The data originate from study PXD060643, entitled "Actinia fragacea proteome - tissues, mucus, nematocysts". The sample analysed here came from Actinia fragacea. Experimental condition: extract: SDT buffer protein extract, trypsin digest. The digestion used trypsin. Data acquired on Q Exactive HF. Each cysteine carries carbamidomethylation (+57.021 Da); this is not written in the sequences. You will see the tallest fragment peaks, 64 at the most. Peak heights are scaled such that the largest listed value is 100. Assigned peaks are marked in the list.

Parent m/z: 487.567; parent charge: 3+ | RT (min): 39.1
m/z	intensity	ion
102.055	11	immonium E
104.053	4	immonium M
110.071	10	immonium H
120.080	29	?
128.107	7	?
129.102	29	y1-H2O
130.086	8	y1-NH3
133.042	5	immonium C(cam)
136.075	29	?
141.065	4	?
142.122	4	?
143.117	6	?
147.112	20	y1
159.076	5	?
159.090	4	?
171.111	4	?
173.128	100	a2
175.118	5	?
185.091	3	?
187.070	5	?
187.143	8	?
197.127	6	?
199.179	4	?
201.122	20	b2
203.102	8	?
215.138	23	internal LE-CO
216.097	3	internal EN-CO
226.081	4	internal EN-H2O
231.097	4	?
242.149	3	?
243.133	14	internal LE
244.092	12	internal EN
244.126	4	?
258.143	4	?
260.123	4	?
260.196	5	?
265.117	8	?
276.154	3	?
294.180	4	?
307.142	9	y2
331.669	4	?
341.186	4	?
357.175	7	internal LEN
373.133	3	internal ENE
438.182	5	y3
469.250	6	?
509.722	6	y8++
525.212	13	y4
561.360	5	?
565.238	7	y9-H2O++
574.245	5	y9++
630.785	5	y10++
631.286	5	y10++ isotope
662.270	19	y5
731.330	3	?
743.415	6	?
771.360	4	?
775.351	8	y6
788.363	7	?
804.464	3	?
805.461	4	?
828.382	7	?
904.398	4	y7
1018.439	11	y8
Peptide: SILENEIHSMCK
Match probability: 0.99
Chemical formula: C60H101N17O21S2
Monoisotopic mass: 1459.6799 Da
Measured neutral mass: 1459.679 Da
Specificity: one end was not made by the enzyme